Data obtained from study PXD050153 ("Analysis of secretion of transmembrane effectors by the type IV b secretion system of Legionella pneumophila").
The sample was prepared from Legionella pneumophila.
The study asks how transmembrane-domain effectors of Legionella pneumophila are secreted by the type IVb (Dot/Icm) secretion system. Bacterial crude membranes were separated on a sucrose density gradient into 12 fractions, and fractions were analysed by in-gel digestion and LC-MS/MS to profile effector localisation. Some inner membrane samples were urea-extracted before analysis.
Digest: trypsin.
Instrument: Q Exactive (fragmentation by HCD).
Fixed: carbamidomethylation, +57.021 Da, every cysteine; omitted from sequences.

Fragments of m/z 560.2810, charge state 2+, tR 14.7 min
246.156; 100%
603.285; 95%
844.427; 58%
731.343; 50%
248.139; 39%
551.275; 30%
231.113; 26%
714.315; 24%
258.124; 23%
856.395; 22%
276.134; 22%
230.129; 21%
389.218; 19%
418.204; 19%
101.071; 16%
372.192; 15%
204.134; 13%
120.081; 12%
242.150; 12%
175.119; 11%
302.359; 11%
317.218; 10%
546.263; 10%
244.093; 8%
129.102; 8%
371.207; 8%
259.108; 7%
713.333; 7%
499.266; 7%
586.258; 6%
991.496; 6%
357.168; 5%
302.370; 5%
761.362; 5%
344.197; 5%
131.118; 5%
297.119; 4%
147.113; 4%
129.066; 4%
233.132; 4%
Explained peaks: 175.12 y1, 246.16 y2, 418.20 y4, 546.26 y5, 603.29 y6, 731.34 y7, 844.43 y8, 991.50 y9, 276.13 b2, 389.22 b3, 586.26 y6-NH3, 713.33 y7-H2O, 714.32 y7-NH3, 357.17 y7-H2O++, 258.12 b2-H2O, 259.11 b2-NH3, 371.21 b3-H2O, 372.19 b3-NH3, 499.27 b4-H2O, 856.40 b8-H2O, 101.07 a1, 248.14 a2, 551.28 precursor-H2O++, 242.15 int(LQ), 244.09 int(GDA), 120.08 Imm-F
ID: QFLQGQGDAR (confidence 99%)
Mods: none | Calculated monoisotopic mass: 1118.5469 Da | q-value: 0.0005